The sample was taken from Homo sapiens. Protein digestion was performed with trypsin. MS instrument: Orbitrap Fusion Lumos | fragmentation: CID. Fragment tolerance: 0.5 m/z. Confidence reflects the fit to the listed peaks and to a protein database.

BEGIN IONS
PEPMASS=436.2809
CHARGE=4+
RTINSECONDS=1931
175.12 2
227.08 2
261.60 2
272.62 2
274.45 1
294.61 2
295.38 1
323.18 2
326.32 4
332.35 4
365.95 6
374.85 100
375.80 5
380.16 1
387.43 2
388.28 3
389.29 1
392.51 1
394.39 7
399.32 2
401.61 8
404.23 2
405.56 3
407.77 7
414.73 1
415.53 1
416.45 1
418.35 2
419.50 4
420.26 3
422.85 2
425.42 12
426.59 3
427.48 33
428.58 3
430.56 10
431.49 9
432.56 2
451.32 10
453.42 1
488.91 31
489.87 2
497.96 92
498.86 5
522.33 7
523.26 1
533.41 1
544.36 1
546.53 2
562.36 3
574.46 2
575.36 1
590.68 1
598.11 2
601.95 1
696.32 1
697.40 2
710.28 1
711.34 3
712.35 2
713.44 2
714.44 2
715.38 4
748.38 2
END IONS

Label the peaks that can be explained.
- y1, 451.32
- y2, 522.33
- y4, 748.38
- y4²⁺, 374.85
- b2, 562.36
- b3²⁺, 497.96
- b4²⁺, 546.53
- b6-H2O³⁺, 425.42
- y2+i, 523.26

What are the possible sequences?
EK(+304.21)K(+304.21)PEAK(+304.21)
How sure: confident, 98%

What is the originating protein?
Large ribosomal subunit protein eL6 (RPL6, Q02878), residues 13 to 19.

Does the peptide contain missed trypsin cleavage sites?
1 left uncut: after K2.

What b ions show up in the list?
b2, b3 and b4.